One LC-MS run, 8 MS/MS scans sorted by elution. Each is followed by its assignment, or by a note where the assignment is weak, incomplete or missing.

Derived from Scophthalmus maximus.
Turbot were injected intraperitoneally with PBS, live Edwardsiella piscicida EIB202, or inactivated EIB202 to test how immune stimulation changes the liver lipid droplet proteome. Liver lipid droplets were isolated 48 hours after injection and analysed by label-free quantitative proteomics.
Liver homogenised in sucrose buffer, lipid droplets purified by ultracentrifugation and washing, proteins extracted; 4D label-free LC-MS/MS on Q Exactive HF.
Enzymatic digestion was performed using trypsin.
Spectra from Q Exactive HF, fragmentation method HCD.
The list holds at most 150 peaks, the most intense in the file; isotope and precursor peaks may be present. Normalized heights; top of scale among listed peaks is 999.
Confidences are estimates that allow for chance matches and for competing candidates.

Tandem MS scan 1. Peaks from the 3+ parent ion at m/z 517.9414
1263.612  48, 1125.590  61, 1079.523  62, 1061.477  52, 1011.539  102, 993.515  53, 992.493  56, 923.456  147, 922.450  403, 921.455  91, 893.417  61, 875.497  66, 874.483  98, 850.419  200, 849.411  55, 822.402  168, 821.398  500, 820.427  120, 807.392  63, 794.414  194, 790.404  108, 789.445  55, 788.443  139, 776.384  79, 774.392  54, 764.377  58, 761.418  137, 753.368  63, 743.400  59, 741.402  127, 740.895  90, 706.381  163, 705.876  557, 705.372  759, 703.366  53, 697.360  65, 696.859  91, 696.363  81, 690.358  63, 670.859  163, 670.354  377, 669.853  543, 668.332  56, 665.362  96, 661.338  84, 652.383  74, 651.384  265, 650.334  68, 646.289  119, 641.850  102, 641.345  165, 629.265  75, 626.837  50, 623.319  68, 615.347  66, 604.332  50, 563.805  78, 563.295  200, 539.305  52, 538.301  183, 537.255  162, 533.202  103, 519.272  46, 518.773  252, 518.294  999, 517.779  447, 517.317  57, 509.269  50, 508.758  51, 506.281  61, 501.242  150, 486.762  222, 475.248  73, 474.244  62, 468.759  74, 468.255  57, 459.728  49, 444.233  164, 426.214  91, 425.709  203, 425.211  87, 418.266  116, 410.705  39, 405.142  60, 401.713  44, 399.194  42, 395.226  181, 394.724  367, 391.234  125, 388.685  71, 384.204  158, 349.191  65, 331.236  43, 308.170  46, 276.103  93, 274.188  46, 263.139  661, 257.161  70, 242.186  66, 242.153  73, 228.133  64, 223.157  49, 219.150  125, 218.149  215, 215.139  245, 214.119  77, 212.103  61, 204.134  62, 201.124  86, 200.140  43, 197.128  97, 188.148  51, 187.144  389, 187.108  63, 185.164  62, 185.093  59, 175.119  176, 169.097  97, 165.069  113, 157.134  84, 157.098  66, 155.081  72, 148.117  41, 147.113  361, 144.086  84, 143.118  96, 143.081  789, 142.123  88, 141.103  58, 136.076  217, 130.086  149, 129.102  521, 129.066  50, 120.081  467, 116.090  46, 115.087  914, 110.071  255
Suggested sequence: AAAGGVNHDELVSLAK
Estimated confidence: 99%
Modifications: none | Calculated mass: 1550.8053 Da | Share of listed intensity explained: 37% | Cleavages seen: 11 of 15 | Precursor neutral mass: 1550.802 Da | Stretches of unproven order: G5-V6, D9-V12
Marked peaks:
- 147.113: y1
- 218.149: y2
- 331.236: y3
- 418.266: y4
- 874.483: y8
- 1011.539: y9
- 506.281: y9 2+
- 1125.590: y10
- 563.295: y10 2+
- 641.345: y12 2+
- 669.853: y13 2+
- 705.372: y14 2+
- 740.895: y15 2+
- 143.081: b2
- 214.119: b3
- 129.102: y1-H2O
- 130.086: y1-NH3
- 200.140: y2-H2O
- 201.124: y2-NH3
- 661.338: y13-NH3 2+
- 696.363: y14-H2O 2+
- 696.859: y14-NH3 2+
- 115.087: a2
- 110.071: immonium H
- 116.090: a2 isotope
- 144.086: b2 isotope
- 148.117: y1 isotope
- 641.850: y12 2+ isotope
- 670.354: y13 2+ isotope
- 670.859: y13 2+ 2nd isotope
- 697.360: y14-NH3 2+ isotope
- 705.876: y14 2+ isotope
- 706.381: y14 2+ 2nd isotope
- 741.402: y15 2+ isotope

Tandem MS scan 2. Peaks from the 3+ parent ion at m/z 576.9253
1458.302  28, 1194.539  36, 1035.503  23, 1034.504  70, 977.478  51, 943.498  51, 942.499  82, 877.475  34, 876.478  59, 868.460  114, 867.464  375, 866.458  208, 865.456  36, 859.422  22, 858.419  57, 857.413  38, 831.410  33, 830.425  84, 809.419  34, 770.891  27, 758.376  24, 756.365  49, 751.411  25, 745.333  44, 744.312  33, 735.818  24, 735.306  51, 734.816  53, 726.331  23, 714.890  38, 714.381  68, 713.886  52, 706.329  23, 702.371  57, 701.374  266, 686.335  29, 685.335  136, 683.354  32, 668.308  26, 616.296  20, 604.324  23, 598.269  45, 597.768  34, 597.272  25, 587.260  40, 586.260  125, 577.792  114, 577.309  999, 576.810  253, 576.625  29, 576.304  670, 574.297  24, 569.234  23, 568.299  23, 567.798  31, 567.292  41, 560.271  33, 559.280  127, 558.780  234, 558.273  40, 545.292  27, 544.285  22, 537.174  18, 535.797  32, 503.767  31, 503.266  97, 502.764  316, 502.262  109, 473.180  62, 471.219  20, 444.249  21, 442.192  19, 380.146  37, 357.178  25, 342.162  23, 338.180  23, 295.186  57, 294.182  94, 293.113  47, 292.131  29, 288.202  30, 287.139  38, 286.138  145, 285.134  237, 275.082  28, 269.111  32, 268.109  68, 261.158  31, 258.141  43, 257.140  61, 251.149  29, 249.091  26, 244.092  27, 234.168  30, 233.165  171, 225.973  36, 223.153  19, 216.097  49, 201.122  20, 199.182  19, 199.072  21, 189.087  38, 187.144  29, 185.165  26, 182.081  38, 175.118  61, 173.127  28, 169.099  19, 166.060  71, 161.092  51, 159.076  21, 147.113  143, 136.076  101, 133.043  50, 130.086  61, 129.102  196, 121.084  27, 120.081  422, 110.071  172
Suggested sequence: FIGGC(cam)C(cam)GFEPYH(ox)IR
Estimated confidence: 45%
Close rivals: FIGGC(cam)C(cam)GFEP(ox)YHIR - 25%
Precursor neutral mass: 1727.754 Da
Marked peaks, assuming the first:
- 175.118: y1
- 288.202: y2
- 604.324: y4
- 701.374: y5
- 830.425: y6
- 977.478: y7
- 1034.504: y8
- 1194.539: y9
- 597.768: y9 2+
- 734.816: y12 2+
- 261.158: b2
- 233.165: a2
- 275.082: internal-GGC(cam)
- 110.071: immonium H
- 120.081: immonium F
- 133.043: immonium C(cam)
- 136.076: immonium Y
- 121.084: immonium F isotope
- 234.168: a2 isotope
- 598.269: y9 2+ isotope
- 702.371: y5 isotope
- 1035.503: y8 isotope

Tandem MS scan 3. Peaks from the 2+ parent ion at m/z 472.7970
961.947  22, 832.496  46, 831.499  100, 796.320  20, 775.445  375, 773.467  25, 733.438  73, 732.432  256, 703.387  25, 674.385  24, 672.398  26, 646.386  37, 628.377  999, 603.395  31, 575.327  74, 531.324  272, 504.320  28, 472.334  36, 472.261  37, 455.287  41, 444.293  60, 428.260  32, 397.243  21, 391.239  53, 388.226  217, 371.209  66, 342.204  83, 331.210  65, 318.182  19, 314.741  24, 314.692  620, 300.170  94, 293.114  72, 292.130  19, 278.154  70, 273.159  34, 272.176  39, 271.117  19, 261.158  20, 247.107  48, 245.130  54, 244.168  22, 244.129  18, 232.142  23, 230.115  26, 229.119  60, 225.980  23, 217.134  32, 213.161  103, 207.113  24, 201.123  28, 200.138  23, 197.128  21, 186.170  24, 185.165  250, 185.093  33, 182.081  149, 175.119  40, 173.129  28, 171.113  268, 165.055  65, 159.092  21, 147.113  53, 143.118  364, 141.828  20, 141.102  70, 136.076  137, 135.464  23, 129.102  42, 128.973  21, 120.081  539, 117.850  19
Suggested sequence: VLEVLLMK
Estimated confidence: 45%
Close rivals: IVEVILMK - 40%
Precursor neutral mass: 943.579 Da
Marked peaks, assuming the first:
- 147.113: y1
- 278.154: y2
- 391.239: y3
- 504.320: y4
- 603.395: y5
- 732.432: y6
- 213.161: b2
- 342.204: b3
- 129.102: y1-H2O
- 185.165: a2
- 186.170: a2 isotope
- 733.438: y6 isotope

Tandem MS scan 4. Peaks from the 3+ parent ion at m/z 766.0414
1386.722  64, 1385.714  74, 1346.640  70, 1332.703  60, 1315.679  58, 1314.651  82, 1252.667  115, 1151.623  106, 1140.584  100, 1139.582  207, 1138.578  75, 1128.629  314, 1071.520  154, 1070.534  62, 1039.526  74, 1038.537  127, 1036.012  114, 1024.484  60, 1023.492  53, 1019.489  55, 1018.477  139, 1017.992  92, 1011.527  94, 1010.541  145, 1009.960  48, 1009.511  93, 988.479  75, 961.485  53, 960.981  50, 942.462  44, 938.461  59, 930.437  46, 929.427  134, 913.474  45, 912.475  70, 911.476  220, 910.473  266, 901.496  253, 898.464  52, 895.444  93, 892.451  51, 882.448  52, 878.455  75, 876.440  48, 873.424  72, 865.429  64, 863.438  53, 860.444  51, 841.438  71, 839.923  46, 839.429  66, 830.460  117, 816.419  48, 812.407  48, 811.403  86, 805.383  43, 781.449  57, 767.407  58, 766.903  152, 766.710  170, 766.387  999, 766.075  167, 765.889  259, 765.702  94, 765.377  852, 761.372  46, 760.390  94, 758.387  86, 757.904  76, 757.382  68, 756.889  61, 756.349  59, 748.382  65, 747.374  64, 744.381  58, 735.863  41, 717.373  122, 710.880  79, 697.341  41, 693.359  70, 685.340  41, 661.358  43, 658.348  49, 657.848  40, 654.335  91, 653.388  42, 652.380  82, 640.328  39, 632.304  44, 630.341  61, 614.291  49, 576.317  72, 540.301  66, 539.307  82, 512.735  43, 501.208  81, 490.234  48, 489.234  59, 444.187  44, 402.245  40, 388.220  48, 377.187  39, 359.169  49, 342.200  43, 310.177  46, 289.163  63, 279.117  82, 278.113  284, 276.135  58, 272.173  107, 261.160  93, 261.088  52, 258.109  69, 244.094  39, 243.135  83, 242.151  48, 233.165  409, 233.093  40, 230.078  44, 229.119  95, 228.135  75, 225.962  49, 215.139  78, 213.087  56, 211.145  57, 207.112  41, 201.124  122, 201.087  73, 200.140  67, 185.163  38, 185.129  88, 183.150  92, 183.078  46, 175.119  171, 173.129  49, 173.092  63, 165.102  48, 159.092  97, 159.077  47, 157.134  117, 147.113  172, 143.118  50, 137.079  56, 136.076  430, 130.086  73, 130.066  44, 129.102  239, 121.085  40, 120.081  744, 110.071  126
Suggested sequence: FINDQYEAYLQEEIHINR at M+1
Estimated confidence: 95%
Modifications: none | Calculated mass: 2294.0968 Da | Share of listed intensity explained: 25% | Cleavages seen: 13 of 17 | Precursor neutral mass: 2295.102 Da (M+1 peak) | Stretches of unproven order: F1-I2, N3-Q5, Y6-E7
Marked peaks:
- 175.119: y1
- 289.163: y2
- 402.245: y3
- 539.307: y4
- 652.380: y5
- 781.449: y6
- 910.473: y7
- 1038.537: y8
- 1151.623: y9
- 576.317: y9 2+
- 657.848: y10 2+
- 1385.714: y11
- 693.359: y11 2+
- 839.429: y13 2+
- 1017.992: y16 2+
- 261.160: b2
- 892.451: y7-H2O
- 233.165: a2
- 110.071: immonium H
- 120.081: immonium F
- 136.076: immonium Y
- 121.085: immonium F isotope
- 137.079: immonium Y isotope
- 653.388: y5 isotope
- 658.348: y10 2+ isotope
- 911.476: y7 isotope
- 912.475: y7 2nd isotope
- 913.474: y7 3rd isotope
- 1386.722: y11 isotope

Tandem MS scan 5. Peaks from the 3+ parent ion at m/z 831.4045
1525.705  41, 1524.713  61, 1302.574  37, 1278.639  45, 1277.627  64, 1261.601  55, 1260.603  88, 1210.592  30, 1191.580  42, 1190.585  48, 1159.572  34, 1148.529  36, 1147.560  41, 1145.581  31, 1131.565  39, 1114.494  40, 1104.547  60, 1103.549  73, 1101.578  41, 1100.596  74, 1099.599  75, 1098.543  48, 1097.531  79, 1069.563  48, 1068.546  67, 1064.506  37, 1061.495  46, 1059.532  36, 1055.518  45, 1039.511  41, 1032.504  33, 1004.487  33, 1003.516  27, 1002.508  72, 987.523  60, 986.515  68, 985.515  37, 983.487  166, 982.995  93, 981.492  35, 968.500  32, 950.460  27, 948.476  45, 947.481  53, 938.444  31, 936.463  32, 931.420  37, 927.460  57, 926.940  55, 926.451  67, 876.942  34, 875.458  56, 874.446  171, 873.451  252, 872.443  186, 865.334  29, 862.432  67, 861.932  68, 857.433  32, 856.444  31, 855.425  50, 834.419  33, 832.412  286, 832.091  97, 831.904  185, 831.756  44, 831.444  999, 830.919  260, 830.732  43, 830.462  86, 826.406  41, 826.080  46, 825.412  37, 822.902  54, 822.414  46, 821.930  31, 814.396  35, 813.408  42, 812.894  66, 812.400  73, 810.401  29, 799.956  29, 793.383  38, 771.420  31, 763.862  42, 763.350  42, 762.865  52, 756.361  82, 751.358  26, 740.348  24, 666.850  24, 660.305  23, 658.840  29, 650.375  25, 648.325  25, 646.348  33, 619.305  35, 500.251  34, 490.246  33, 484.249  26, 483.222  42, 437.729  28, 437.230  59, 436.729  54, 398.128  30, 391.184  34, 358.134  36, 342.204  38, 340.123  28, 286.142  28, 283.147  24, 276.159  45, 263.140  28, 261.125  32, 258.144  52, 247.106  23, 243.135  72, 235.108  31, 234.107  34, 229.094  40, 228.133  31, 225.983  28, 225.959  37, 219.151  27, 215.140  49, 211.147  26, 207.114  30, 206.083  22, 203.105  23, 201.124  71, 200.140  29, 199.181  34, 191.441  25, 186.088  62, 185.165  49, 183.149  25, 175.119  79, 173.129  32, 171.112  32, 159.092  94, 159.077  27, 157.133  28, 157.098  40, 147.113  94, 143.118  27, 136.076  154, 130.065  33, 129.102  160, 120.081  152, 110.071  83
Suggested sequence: GN(deam)GQGILEVVTYYNQVHEVDEK
Estimated confidence: 85%
Close rivals: GNGQ(deam)GILEVVTYYNQVHEVDEK - 5%
Modifications: deamidation on N2 | Calculated mass: 2491.1867 Da | Share of listed intensity explained: 24% | Cleavages seen: 18 of 21 | Precursor neutral mass: 2491.192 Da | Stretches of unproven order: G1-Q4
Marked peaks, assuming the first:
- 147.113: y1
- 276.159: y2
- 391.184: y3
- 490.246: y4
- 619.305: y5
- 756.361: y6
- 855.425: y7
- 983.487: y8
- 1097.531: y9
- 1260.603: y10
- 1524.713: y12
- 762.865: y12 2+
- 812.400: y13 2+
- 861.932: y14 2+
- 926.451: y15 2+
- 982.995: y16 2+
- 1039.511: y17 2+
- 358.134: b4
- 968.500: b10
- 1069.563: b11
- 129.102: y1-H2O
- 258.144: y2-H2O
- 1059.532: y18-NH3 2+
- 340.123: b4-H2O
- 398.128: b5-NH3
- 825.412: precursor-H2O 3+
- 342.204: internal-LEV
- 110.071: immonium H
- 136.076: immonium Y
- 812.894: y13 2+ isotope
- 862.432: y14 2+ isotope
- 1098.543: y9 isotope
- 1261.601: y10 isotope
- 1525.705: y12 isotope

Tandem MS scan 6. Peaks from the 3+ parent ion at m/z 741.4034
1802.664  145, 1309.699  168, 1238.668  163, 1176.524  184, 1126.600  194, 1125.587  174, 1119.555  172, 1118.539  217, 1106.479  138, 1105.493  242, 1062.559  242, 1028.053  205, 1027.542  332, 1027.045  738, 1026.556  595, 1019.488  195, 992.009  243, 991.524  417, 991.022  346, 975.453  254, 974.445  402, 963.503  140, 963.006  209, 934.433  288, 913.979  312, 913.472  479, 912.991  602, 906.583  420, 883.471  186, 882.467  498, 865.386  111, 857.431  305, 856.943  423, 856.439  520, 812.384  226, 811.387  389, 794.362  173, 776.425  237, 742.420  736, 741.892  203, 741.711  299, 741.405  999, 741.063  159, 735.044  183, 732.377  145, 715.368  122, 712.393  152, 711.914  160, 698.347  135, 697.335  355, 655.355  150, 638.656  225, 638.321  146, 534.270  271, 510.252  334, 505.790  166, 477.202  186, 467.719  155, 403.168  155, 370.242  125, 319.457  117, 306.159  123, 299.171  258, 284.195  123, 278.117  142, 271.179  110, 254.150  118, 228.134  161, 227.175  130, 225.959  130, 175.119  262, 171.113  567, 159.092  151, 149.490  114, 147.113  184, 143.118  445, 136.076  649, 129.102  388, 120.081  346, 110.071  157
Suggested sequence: VAAGVLC(cam)ELALDKPS(-h2o)AEIIDR
Estimated confidence: 35%
Close rivals: VAAGVLC(cam)ELALDKPSAEIID(-h2o)R - 35%; VAAGVLC(cam)ELALDKPSAE(-h2o)IIDR - 15%
Precursor neutral mass: 2221.188 Da
Marked peaks, assuming the first:
- 175.119: y1
- 882.467: y8
- 505.790: y9 2+
- 1125.587: y10
- 1238.668: y11
- 1309.699: y12
- 655.355: y12 2+
- 711.914: y13 2+
- 776.425: y14 2+
- 856.439: y15 2+
- 912.991: y16 2+
- 991.022: y18 2+
- 1026.556: y19 2+
- 171.113: b2
- 299.171: b4
- 913.472: b9
- 143.118: a2
- 741.405: precursor 3+
- 228.134: internal-AGV
- 856.943: y15 2+ isotope
- 883.471: y8 isotope
- 991.524: y18 2+ isotope
- 1126.600: y10 isotope

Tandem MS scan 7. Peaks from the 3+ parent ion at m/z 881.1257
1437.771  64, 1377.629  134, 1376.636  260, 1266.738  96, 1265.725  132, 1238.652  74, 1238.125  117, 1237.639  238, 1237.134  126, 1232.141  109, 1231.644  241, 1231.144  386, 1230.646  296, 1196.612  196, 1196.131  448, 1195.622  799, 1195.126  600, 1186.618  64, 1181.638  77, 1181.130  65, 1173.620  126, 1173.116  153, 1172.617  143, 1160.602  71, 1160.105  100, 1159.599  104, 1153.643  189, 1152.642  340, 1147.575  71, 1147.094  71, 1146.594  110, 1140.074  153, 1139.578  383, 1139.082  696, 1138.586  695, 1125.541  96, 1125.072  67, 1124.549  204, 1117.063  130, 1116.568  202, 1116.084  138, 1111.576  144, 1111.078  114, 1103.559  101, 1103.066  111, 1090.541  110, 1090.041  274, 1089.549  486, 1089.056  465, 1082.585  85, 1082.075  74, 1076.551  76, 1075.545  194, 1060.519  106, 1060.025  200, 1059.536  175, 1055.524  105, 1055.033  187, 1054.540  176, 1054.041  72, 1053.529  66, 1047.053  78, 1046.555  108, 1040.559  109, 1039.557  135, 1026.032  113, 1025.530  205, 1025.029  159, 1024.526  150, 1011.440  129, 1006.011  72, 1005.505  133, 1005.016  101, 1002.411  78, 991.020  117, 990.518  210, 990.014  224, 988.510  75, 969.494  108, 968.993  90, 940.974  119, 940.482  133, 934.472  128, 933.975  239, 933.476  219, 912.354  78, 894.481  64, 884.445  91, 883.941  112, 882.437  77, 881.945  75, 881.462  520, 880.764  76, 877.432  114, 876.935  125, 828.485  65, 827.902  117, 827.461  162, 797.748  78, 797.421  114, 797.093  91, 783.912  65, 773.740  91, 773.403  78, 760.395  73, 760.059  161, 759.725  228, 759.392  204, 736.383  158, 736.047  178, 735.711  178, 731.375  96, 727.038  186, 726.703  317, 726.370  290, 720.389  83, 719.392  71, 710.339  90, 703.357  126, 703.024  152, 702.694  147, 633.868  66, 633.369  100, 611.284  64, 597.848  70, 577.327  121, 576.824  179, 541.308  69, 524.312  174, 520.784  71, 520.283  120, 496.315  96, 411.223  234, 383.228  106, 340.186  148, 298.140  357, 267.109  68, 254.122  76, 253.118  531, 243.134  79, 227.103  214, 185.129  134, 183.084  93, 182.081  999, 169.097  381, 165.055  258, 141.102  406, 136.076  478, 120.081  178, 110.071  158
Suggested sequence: APELLFRPDLIGDESSGIHEVLAY
Estimated confidence: 99%
Modifications: none | Calculated mass: 2640.3435 Da | Share of listed intensity explained: 59% | Cleavages seen: 16 of 23 | Precursor neutral mass: 2640.355 Da | Stretches of unproven order: A1-P2, F6-D9, G12-D13, S16-I18
Marked peaks:
- 182.081: y1
- 253.118: y2
- 731.375: y6
- 988.510: y9
- 1075.545: y10
- 1376.636: y13
- 1059.536: y19 2+
- 1116.084: y20 2+
- 1172.617: y21 2+
- 1237.134: y22 2+
- 169.097: b2
- 298.140: b3
- 411.223: b4
- 524.312: b5
- 1039.557: b9
- 520.283: b9 2+
- 1152.642: b10
- 576.824: b10 2+
- 1265.725: b11
- 633.369: b11 2+
- 1437.771: b13
- 719.392: b13 2+
- 783.912: b14 2+
- 1024.526: b19 2+
- 1089.056: b20 2+
- 1138.586: b21 2+
- 1195.126: b22 2+
- 1230.646: b23 2+
- 1186.618: b22-NH3 2+
- 141.102: a2
- 383.228: a4
- 496.315: a5
- 185.129: internal-LA
- 227.103: internal-PE
- 243.134: internal-EL
- 267.109: internal-HE
- 340.186: internal-PEL
- 110.071: immonium H
- 120.081: immonium F
- 136.076: immonium Y
- 183.084: y1 isotope
- 254.122: y2 isotope
- 520.784: b9 2+ isotope
- 577.327: b10 2+ isotope
- 633.868: b11 2+ isotope
- 1025.029: b19 2+ isotope
- 1025.530: b19 2+ 2nd isotope
- 1026.032: b19 2+ 3rd isotope
- 1040.559: b9 isotope
- 1076.551: y10 isotope
- 1089.549: b20 2+ isotope
- 1090.041: b20 2+ 2nd isotope
- 1090.541: b20 2+ 3rd isotope
- 1139.082: b21 2+ isotope
- 1139.578: b21 2+ 2nd isotope
- 1140.074: b21 2+ 3rd isotope
- 1153.643: b10 isotope
- 1173.116: y21 2+ isotope
- 1173.620: y21 2+ 2nd isotope
- 1195.622: b22 2+ isotope
- 1196.131: b22 2+ 2nd isotope
- 1231.144: b23 2+ isotope
- 1231.644: b23 2+ 2nd isotope
- 1232.141: b23 2+ 3rd isotope
- 1237.639: y22 2+ isotope
- 1266.738: b11 isotope
- 1377.629: y13 isotope

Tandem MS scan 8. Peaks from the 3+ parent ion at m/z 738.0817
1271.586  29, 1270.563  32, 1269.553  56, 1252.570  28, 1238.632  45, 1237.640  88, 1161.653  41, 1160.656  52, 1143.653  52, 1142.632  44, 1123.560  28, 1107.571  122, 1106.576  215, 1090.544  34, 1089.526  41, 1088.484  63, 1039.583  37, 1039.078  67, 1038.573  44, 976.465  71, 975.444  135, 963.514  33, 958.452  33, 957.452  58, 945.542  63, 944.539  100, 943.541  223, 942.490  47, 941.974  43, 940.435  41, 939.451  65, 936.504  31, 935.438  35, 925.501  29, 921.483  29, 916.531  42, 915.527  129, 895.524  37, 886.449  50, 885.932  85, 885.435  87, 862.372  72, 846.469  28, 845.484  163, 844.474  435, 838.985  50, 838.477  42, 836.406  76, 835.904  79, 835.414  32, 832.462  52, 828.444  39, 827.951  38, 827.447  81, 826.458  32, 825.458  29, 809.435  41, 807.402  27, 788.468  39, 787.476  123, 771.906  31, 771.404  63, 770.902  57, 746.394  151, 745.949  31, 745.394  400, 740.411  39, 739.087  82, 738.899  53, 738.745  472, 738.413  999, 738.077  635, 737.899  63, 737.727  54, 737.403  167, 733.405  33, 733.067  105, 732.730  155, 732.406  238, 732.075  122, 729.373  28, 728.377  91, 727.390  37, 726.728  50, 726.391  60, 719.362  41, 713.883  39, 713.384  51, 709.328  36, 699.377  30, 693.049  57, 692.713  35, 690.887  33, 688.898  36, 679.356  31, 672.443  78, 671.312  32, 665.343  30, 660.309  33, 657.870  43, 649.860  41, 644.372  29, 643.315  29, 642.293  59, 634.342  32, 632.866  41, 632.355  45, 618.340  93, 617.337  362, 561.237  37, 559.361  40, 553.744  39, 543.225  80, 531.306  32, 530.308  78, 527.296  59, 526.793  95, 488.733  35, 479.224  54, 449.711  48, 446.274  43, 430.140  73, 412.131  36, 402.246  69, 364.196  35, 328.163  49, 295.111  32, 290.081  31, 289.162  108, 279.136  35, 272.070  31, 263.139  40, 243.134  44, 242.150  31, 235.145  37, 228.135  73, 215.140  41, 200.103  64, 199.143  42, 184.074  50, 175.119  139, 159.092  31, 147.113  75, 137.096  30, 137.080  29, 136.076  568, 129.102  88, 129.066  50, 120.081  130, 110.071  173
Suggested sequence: KKVAFPSPGNGSPVISTVTPAR at M+2
Estimated confidence: 30%
Precursor neutral mass: 2211.223 Da (M+2 peak)
Marked peaks:
- 175.119: y1
- 644.372: y6
- 844.474: y8
- 943.541: y9
- 649.860: y13 2+
- 129.102: b2 2+
- 634.342: b13 2+
- 740.411: b15 2+
- 713.384: y7-H2O
- 827.447: y8-NH3
- 838.477: b8-NH3
- 825.458: b17-H2O 2+
- 925.501: b19-H2O 2+
- 120.081: immonium F
- 828.444: y8-NH3 isotope
- 845.484: y8 isotope
- 944.539: y9 isotope
- 945.542: y9 2nd isotope